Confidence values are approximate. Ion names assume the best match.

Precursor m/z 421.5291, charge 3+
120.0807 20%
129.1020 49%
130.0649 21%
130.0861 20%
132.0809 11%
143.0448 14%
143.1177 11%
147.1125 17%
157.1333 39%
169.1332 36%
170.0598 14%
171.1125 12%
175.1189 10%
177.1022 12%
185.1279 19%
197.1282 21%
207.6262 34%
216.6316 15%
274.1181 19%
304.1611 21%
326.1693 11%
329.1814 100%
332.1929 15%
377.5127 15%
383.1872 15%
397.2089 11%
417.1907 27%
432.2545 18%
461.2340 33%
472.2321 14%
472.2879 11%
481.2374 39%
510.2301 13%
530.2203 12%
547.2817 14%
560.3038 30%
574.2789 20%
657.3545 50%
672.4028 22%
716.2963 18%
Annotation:
- 129.1020: y1-H2O
- 481.2374: y7^2+
- 207.6262: y3-H2O^2+
- 130.0861: y1-NH3
- 574.2789: y8^2+
- 274.1181: a2
- 432.2545: y3
- 716.2963: b5
- 147.1125: y1
- 383.1872: y8^3+
- 216.6316: y3^2+
- 472.2321: y7-H2O^2+
- 547.2817: y4
- 530.2203: int(REED)
Match: DWREEDERK [0.99]
Modified residues: none
Monoisotopic mass: 1261.5687 Da
Bonds covered: 5 of 8
Stretches of unproven order: R3-E5, E7-R8

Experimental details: Sampled organism(s): Marchantia polymorpha. The digesting enzyme was trypsin. Acquisition: HCD on Orbitrap Exploris 480.